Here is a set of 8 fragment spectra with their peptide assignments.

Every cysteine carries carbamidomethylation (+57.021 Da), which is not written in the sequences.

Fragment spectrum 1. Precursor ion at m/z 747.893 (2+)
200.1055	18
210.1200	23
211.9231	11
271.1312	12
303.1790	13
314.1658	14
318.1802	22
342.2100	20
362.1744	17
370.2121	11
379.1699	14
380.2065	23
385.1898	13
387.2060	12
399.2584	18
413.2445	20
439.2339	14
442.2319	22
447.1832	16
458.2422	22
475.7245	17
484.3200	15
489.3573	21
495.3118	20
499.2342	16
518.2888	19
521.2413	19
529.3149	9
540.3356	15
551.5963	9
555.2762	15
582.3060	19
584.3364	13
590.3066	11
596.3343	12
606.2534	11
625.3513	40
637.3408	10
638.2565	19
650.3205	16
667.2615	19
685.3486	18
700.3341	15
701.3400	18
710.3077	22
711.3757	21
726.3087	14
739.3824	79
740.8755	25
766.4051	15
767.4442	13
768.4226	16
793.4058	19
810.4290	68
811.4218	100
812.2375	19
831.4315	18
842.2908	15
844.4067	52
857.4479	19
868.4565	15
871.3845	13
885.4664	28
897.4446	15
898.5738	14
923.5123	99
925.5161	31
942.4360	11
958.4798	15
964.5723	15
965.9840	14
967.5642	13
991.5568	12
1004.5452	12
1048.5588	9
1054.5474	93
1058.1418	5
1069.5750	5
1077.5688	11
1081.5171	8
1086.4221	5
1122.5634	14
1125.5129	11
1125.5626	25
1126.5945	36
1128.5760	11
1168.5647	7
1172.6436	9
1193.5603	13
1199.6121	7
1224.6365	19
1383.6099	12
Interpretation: AAQVAMIANFVGFR, probability 0.99
Peak assignments:
* 370.2121 = b4
* 387.2060 = int(AMIA)
* 625.3513 = y5
* 739.3824 = y6
* 793.4058 = y7-NH3
* 810.4290 = y7
* 923.5123 = y8
* 1054.5474 = y9
* 1224.6365 = y11

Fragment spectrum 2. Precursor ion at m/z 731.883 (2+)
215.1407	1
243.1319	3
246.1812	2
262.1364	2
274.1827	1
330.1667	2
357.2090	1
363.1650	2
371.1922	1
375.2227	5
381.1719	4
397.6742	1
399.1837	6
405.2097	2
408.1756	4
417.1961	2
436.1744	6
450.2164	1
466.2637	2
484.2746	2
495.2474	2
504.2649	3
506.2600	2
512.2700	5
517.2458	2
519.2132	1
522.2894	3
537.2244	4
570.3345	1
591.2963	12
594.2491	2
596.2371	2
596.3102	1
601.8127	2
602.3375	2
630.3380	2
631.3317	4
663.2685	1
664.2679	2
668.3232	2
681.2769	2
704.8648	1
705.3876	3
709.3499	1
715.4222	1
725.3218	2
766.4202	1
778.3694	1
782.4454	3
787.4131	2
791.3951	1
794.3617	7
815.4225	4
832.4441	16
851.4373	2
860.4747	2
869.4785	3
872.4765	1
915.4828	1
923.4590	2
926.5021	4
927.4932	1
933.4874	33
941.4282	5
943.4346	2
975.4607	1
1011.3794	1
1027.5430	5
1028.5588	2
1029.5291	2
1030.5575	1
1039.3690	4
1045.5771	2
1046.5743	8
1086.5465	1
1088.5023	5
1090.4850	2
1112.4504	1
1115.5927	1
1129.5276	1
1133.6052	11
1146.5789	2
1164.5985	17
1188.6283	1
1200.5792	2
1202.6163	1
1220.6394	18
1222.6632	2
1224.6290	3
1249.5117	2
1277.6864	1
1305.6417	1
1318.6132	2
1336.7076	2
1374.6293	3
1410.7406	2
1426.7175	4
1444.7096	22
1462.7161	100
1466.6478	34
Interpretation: EISSLTQLSEEVK, probability 0.99
Peak assignments:
* 215.1407 = a2
* 243.1319 = b2
* 246.1812 = y2
* 330.1667 = b3
* 357.2090 = y3-H2O
* 375.2227 = y3
* 399.1837 = b4-H2O
* 417.1961 = b4
* 504.2649 = y4
* 512.2700 = b5-H2O
* 591.2963 = y5
* 601.8127 = y11-H2O++
* 631.3317 = b6
* 815.4225 = y7-NH3
* 832.4441 = y7
* 872.4765 = b8
* 915.4828 = y8-H2O
* 933.4874 = y8
* 1028.5588 = y9-H2O
* 1029.5291 = y9-NH3
* 1046.5743 = y9
* 1115.5927 = y10-H2O
* 1133.6052 = y10
* 1200.5792 = b11-NH3
* 1202.6163 = y11-H2O
* 1220.6394 = y11

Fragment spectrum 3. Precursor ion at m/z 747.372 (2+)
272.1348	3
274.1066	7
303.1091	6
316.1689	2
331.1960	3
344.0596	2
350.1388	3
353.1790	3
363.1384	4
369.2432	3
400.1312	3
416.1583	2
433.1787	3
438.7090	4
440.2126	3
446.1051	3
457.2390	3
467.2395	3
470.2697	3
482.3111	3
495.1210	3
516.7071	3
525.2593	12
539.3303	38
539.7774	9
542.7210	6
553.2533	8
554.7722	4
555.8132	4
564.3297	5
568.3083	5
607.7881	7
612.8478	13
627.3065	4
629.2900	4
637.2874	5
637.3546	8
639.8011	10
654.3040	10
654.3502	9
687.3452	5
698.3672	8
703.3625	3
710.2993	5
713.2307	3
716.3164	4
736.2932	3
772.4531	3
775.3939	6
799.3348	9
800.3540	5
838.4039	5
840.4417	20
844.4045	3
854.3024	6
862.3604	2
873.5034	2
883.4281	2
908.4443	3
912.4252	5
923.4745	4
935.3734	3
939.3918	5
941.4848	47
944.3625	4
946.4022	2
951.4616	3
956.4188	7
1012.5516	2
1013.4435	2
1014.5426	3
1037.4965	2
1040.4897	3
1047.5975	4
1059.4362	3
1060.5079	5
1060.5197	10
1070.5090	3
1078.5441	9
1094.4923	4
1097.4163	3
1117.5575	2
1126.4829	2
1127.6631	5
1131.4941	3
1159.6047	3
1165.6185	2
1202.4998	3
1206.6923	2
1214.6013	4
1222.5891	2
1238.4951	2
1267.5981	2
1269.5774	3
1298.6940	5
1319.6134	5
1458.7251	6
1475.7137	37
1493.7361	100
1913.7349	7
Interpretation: MGNLHTWDGPLPR, probability 0.99
Peak assignments:
* 303.1091 = b3
* 482.3111 = y4
* 525.2593 = a5
* 539.3303 = y5
* 539.7774 = y9++
* 553.2533 = b5
* 637.2874 = b6-NH3
* 654.3040 = b6
* 654.3502 = y6
* 840.4417 = y7
* 923.4745 = y8-H2O
* 941.4848 = y8
* 1060.5197 = y9-H2O
* 1078.5441 = y9
* 1222.5891 = b11
* 1319.6134 = b12
* 1493.7361 = prec

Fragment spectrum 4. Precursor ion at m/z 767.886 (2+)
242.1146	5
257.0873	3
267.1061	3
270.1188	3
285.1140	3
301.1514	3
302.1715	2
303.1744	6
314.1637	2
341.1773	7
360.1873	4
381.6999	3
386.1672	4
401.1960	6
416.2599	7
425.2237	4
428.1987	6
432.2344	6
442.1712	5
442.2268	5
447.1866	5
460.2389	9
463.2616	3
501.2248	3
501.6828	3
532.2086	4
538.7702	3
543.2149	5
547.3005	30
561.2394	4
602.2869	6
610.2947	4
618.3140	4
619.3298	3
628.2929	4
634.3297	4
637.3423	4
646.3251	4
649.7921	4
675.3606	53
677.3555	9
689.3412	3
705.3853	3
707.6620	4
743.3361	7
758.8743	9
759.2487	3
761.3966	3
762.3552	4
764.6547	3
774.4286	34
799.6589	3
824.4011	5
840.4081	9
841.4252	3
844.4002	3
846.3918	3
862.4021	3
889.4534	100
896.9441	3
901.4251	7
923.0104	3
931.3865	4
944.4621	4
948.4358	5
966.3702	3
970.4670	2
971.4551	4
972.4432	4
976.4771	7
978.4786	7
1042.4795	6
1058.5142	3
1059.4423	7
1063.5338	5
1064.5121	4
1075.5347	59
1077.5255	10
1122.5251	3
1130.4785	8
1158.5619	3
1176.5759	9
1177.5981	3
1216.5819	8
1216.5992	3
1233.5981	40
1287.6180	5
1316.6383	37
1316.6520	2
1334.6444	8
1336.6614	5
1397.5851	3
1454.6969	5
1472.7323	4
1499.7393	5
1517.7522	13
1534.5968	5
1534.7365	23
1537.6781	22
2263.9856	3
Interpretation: SLTGTWDVQMLQR, probability 0.99
Peak assignments:
* 302.1715 = b3
* 303.1744 = y2
* 341.1773 = b4-H2O
* 416.2599 = y3
* 442.2268 = b5-H2O
* 460.2389 = b5
* 547.3005 = y4
* 646.3251 = b6
* 675.3606 = y5
* 743.3361 = b7-H2O
* 758.8743 = prec-H2O++
* 774.4286 = y6
* 889.4534 = y7
* 970.4670 = b9-H2O
* 971.4551 = b9-NH3
* 1058.5142 = y8-NH3
* 1075.5347 = y8
* 1158.5619 = y9-H2O
* 1176.5759 = y9
* 1216.5819 = y10-NH3
* 1233.5981 = y10
* 1316.6383 = y11-H2O
* 1334.6444 = y11

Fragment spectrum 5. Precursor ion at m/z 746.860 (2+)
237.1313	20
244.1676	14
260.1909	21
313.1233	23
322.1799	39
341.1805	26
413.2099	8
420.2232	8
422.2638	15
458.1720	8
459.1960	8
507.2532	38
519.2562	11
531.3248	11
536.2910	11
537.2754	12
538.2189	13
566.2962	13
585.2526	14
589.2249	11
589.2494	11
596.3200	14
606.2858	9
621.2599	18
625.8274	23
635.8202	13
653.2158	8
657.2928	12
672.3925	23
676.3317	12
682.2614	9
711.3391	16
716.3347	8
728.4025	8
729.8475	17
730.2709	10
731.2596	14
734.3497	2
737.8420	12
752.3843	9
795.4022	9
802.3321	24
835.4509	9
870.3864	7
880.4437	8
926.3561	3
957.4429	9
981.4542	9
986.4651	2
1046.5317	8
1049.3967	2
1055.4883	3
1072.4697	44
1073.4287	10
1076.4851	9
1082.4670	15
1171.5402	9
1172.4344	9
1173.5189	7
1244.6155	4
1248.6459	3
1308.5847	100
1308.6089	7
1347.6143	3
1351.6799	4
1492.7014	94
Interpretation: ALHVDSAEYSCLK, probability 0.99
Peak assignments:
* 420.2232 = y3
* 507.2532 = y4
* 536.2910 = b5
* 676.3317 = b7-H2O
* 711.3391 = y12++
* 737.8420 = prec-H2O++
* 870.3864 = y7
* 957.4429 = y8
* 986.4651 = b9
* 1055.4883 = b10-H2O
* 1072.4697 = y9
* 1171.5402 = y10
* 1308.5847 = y11

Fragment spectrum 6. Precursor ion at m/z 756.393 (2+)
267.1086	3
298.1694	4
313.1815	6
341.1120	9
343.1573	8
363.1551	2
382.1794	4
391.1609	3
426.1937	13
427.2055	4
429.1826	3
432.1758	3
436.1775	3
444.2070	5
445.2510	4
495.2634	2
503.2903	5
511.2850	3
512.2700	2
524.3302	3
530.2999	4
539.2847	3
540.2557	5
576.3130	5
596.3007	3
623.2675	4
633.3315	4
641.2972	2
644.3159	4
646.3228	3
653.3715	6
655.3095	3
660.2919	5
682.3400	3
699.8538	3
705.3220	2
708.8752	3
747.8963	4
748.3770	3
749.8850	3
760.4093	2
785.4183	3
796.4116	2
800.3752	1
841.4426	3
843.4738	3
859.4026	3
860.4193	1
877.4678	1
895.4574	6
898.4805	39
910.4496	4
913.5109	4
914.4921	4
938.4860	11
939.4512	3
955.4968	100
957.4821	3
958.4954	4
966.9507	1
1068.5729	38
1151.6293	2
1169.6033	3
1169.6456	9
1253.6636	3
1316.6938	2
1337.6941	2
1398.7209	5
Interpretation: LDNTLGGTSEVIHR, probability 0.99
Peak assignments:
* 343.1573 = b3
* 426.1937 = b4-H2O
* 444.2070 = b4
* 524.3302 = y4
* 539.2847 = b5-H2O
* 540.2557 = b5-NH3
* 576.3130 = y11-H2O++
* 596.3007 = b6-H2O
* 633.3315 = y12-H2O++
* 653.3715 = y5
* 699.8538 = y13++
* 841.4426 = y7
* 859.4026 = b9
* 898.4805 = y8
* 938.4860 = y9-NH3
* 955.4968 = y9
* 1068.5729 = y10
* 1151.6293 = y11-H2O
* 1169.6456 = y11
* 1337.6941 = b13
* 1398.7209 = y13

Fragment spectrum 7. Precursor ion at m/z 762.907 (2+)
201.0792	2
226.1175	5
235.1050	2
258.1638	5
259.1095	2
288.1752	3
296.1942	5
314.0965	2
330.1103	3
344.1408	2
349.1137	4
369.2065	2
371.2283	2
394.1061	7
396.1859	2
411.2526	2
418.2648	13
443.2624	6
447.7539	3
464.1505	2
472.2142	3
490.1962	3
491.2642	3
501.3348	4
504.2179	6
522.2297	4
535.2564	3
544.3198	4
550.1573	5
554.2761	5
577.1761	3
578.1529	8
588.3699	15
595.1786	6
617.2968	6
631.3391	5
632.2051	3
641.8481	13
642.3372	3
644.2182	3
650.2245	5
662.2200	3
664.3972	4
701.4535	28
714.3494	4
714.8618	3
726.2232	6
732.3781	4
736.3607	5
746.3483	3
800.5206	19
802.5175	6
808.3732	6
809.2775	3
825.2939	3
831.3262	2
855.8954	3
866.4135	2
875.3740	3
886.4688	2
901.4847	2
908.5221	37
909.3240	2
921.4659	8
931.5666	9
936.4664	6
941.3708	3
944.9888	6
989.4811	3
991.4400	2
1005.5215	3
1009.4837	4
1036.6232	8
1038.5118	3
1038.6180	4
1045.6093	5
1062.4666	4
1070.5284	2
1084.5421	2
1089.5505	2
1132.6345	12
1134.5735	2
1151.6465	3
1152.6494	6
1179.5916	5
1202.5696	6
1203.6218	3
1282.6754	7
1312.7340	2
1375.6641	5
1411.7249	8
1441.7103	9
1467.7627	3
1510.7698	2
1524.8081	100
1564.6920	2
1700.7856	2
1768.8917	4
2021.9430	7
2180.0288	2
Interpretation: LEMDKFPFVALSK, probability 0.98
Peak assignments:
* 418.2648 = y4
* 554.2761 = b9++
* 617.2968 = b5
* 641.8481 = y11++
* 664.3972 = y6
* 746.3483 = b6-H2O
* 908.5221 = y8
* 991.4400 = b8-NH3
* 1036.6232 = y9
* 1089.5505 = b9-H2O
* 1151.6465 = y10
* 1282.6754 = y11
* 1411.7249 = y12
* 1524.8081 = prec

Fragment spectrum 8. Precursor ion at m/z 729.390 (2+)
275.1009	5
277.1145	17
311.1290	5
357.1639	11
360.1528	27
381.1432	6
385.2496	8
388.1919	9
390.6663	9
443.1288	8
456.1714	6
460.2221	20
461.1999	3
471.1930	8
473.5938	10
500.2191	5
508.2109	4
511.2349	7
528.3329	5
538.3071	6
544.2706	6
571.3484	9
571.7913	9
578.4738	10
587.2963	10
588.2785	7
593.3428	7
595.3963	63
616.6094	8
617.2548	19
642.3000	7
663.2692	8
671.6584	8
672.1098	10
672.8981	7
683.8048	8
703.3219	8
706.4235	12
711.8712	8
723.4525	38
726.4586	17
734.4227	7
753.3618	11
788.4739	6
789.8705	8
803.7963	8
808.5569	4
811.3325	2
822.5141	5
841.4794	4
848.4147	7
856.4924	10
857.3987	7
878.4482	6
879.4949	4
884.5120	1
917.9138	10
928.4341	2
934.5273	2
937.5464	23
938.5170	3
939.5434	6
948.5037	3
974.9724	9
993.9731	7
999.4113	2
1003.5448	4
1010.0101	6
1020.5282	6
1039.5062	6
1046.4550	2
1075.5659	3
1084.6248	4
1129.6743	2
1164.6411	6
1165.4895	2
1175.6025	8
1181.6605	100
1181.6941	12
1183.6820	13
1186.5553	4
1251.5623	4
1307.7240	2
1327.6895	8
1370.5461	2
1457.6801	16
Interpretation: EFPFDVQPIPLR, probability 0.99
Peak assignments:
* 277.1145 = b2
* 360.1528 = int(PFD)
* 385.2496 = y3
* 595.3963 = y5
* 706.4235 = y6-NH3
* 723.4525 = y6
* 822.5141 = y7
* 937.5464 = y8
* 1084.6248 = y9
* 1164.6411 = y10-NH3
* 1181.6605 = y10

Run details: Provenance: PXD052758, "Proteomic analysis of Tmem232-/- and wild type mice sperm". Sample: Mus musculus. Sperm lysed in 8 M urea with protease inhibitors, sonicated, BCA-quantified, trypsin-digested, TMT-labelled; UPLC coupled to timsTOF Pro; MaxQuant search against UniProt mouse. Enzymatic digestion was performed using trypsin. Instrument | timsTOF Pro. Peaks come from MaxQuant's processed lists, in which most multiply charged fragments are given as 1+.